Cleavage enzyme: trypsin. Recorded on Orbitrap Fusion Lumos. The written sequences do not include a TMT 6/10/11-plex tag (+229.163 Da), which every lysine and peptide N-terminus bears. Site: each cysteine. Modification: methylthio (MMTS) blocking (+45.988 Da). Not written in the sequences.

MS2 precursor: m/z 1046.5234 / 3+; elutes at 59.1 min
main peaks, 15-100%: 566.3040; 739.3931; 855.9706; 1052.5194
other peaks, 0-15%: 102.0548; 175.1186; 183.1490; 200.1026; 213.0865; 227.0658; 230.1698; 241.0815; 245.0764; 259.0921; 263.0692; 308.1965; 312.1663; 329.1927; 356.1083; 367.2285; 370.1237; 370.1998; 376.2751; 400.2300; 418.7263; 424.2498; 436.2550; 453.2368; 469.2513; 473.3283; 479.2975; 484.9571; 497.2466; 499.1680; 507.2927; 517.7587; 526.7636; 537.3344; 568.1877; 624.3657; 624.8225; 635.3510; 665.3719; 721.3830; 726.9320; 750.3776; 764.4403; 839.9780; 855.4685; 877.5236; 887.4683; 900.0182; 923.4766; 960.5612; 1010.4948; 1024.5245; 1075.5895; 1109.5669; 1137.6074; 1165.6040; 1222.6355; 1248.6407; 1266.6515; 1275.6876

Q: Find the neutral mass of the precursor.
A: 3136.548 Da, which is the difference m/z − 1.00728 multiplied by 3.

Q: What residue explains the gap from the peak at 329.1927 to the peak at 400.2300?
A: It works out to 71.0373, which fits alanine (A) (residue mass 71.0371).

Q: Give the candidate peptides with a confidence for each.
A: HGLSDPSEITPPIQAQDM[Oxidation]IVVPS[Phospho]APGR
Confidence: 99%

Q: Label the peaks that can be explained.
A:
  102.05 E immonium
  175.12 y1
  200.10 int QA
  213.09 int DP
  230.17 intact tag
  263.07 int DM[Oxidation]
  308.20 int PPI
  312.17 y3-NH3
  329.19 y3
  367.23 b1
  370.20 b5^2+
  400.23 y4
  418.73 b6^2+
  424.25 b2
  436.26 int PPIQ
  453.24 b7-H2O^2+
  469.25 y5-H3PO4
  507.29 int PPIQA
  517.76 b8-H2O^2+
  526.76 b8^2+
  537.33 b3
  566.30 y6-H3PO4
  624.37 b4
  624.82 b10-H2O^2+
  635.35 int PPIQAQ
  665.37 y7-H3PO4
  721.38 b5-H2O
  739.39 b5
  764.44 y8-H3PO4
  877.52 y9-H3PO4
  887.47 y17-H3PO4^2+
  923.48 b7
  1024.52 a8
  1052.52 b8
  1137.61 a9
  1165.60 b9
  1248.64 b10-H2O
  1266.65 b10

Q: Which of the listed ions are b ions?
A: b1, b2, b3, b4, b5, b6, b7, b8, b9 and b10.